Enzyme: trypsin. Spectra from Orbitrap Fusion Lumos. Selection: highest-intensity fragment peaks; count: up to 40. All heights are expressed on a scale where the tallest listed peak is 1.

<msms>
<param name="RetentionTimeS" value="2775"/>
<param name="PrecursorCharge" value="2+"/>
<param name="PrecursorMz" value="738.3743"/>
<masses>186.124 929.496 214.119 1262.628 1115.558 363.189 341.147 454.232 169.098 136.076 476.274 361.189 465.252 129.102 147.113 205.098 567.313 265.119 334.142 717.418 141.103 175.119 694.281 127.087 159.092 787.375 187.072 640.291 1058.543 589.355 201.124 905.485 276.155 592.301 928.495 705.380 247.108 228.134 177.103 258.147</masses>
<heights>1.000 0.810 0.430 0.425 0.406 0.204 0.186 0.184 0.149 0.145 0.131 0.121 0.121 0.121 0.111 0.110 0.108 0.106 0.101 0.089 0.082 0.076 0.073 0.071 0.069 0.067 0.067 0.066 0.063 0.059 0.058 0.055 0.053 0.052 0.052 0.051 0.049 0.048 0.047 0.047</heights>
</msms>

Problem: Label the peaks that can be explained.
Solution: 147.113 -> y1; 276.155 -> y2; 363.189 -> y3; 476.274 -> y4; 589.355 -> y5; 717.418 -> y6; 929.496 -> y8; 465.252 -> y8++; 1058.543 -> y9; 1115.558 -> y10; 1262.628 -> y11; 214.119 -> b2; 361.189 -> b3; 129.102 -> y1-H2O; 258.147 -> y2-H2O; 186.124 -> a2; 177.103 -> int FG-CO; 187.072 -> int GE; 201.124 -> int IS; 205.098 -> int FG; 334.142 -> int FGE; 341.147 -> int PDQ; 454.232 -> int PDQL; 567.313 -> int PDQLI

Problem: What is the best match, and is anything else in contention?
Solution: NVFGEPDQLISEK
Posterior probability: 0.99

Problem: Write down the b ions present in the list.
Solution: b2 and b3.

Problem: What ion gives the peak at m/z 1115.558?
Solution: You are looking at y10 at m/z 1115.558, which corresponds to the last 10 residues (GEPDQLISEK), charge 1+.